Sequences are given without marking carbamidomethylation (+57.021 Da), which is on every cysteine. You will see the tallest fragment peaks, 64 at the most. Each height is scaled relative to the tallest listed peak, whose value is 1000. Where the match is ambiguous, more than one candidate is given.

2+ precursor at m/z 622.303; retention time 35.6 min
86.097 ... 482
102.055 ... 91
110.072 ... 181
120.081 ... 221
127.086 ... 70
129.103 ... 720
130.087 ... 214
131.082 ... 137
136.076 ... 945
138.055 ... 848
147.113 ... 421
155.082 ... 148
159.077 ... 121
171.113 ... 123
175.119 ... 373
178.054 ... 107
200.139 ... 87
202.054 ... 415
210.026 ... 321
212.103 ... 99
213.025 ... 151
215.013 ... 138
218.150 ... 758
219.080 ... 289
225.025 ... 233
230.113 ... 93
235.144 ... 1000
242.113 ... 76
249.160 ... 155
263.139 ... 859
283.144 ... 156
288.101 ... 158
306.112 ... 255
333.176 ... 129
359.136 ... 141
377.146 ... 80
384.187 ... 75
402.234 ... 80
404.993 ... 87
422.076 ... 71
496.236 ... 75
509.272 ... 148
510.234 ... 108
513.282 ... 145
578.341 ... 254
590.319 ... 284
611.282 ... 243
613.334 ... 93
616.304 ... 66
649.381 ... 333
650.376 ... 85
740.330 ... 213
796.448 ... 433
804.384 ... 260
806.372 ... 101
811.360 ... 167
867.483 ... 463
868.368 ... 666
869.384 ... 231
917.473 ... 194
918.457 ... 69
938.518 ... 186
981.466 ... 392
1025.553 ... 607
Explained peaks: 86.097 Imm-L/I | 102.055 Imm-E | 136.076 Imm-Y | 235.144 a2 | 263.139 b2 | 510.234 y4 | 611.282 y5 | 740.330 y6 | 804.384 y8-CH4SO | 811.360 y7 | 917.473 y9-CH4SO | 981.466 y9
Peptide matches:
1. VYLGAETTRSM(+15.99): 90%
Chemical formula: C52H86N14O19S | Calculated mass: 1242.5914 Da | Explained intensity: 29% | Bonds covered: 5 of 10 | From protein: Photosystem I iron-sulfur center (psaC, D1J7C7) | Position in protein: 67-77 | Species: Ectocarpus siliculosus

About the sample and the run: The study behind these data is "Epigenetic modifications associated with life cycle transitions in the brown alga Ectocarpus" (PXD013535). Sample: Ectocarpus siliculosus. Recorded for this sample: strain: Ec32; material: histones from isolated nuclei; extract: acid-extracted histones, SDS-PAGE gel band, protease digest. Enzyme used for proteolysis: trypsin. Fragmentation: HCD; instrument: Q Exactive HF-X.